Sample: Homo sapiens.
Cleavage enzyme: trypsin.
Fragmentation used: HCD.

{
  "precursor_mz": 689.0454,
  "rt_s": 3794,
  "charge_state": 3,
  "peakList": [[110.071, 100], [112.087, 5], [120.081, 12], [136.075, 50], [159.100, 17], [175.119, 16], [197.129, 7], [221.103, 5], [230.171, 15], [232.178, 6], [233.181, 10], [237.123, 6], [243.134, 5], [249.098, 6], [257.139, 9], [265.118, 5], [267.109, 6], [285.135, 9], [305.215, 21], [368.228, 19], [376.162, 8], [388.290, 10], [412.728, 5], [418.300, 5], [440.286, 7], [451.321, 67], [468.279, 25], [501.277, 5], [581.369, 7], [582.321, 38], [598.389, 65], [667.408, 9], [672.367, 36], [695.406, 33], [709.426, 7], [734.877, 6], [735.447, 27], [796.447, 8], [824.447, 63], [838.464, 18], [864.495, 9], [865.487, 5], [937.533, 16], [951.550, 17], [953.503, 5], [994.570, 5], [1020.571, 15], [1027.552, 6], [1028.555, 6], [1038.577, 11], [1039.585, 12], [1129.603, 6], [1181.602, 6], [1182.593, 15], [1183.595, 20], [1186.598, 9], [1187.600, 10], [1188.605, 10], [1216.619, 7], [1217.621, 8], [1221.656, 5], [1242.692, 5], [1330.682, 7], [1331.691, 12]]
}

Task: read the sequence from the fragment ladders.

The precursor sits at m/z 689.0454 with charge 3+, so the neutral mass is 2064.114 Da.

We read the y series from the C-terminus, starting from water plus a proton (19.018):
y1 451.321: +432.303 = K(+304.21)
y2 598.389: +147.068 = F
y3 735.447: +137.058 = H
y4 864.495: +129.048 = E
y5 1027.552: +163.057 = Y
From the last y ion to the whole peptide (MH+): 1037.57 = an unassigned stretch

b series, reading in from the N-terminus, initial value a proton (1.007):
b1 468.279: +467.272 = Y with the terminal +304.21
b2 582.321: +114.042 = N
b3 695.406: +113.085 = L/I
b4 824.447: +129.041 = E
b5 937.533: +113.086 = L/I
b6 1038.577: +101.044 = T
b8 1330.682: +292.105 = possibly E + Y
Spacing between the final b ion and MH+ minus water: 716.43 = an unassigned stretch

(+304.21)-YNLELTYEHFK(+304.21) matches; calculated mass 2064.118 Da. These steps cannot tell L from I.

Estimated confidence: 99%
Fragment annotation:
| m/z | ion |
|---|---|
| 110.07 | imm H |
| 120.08 | imm F |
| 136.08 | imm Y |
| 237.12 | internal-TY-CO |
| 243.13 | internal-LE |
| 249.10 | internal-EH-H2O |
| 257.14 | internal-HF-CO |
| 265.12 | internal-TY |
| 267.11 | internal-EH |
| 285.14 | internal-HF |
| 305.22 | cleaved tag |
| 368.23 | y3++ |
| 440.29 | a1 |
| 451.32 | y1 |
| 468.28 | b1 |
| 582.32 | b2 |
| 598.39 | y2 |
| 667.41 | a3 |
| 695.41 | b3 |
| 735.45 | y3 |
| 796.45 | a4 |
| 824.45 | b4 |
| 864.50 | y4 |
| 937.53 | b5 |
| 1020.57 | b6-H2O |
| 1027.55 | y5 |
| 1028.56 | y5 isotope |
| 1038.58 | b6 |
| 1039.59 | b6 isotope |
| 1330.68 | b8 |